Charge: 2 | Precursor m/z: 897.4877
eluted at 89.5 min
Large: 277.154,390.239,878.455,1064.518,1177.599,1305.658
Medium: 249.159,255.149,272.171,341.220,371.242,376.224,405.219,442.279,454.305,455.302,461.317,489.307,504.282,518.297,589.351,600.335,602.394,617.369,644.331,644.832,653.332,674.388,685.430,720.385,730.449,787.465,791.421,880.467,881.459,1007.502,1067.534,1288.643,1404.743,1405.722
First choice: LYLVQLGESAMFAVPR
Match probability: 0.99
Molecular formula: C83H132N20O22S | Monoisotopic mass: 1792.9546 Da | Precursor error: +3.5 ppm | Bond coverage: 13 of 15 | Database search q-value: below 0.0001 | Precursor neutral mass: 1792.961 Da | Residues whose order the peaks leave open: L1-Y2, P15-R16
Peak assignments:
| m/z | ion |
|---|---|
| 272.17 | y2+ |
| 371.24 | y3+ |
| 442.28 | y4+ |
| 589.35 | y5+ |
| 720.39 | y6+ |
| 791.42 | y7+ |
| 878.46 | y8+ |
| 1007.50 | y9+ |
| 1064.52 | y10+ |
| 1177.60 | y11+ |
| 1305.66 | y12+ |
| 653.33 | y12++ |
| 1404.74 | y13+ |
| 277.15 | b2+ |
| 390.24 | b3+ |
| 489.31 | b4+ |
| 617.37 | b5+ |
| 730.45 | b6+ |
| 787.47 | b7+ |
| 255.15 | y2-NH3+ |
| 1288.64 | y12-NH3+ |
| 644.33 | y12-H2O++ |
| 600.34 | b5-NH3+ |
| 1405.72 | b13-H2O+ |
| 249.16 | a2+ |
| 341.22 | LVQ internal |
| 376.22 | YLV internal |
| 454.31 | LVQL internal |
| 504.28 | YLVQ internal |
| 644.83 | y12-H2O++ isotope |

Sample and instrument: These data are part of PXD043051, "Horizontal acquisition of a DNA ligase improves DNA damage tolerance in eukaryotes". The material is from Adineta vaga. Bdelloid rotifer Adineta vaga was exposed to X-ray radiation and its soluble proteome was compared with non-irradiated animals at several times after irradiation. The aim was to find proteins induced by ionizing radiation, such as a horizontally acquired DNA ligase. Conditions of this sample: material: whole animal soluble protein extract. Enzyme used for proteolysis: trypsin. Data were collected on timsTOF Pro.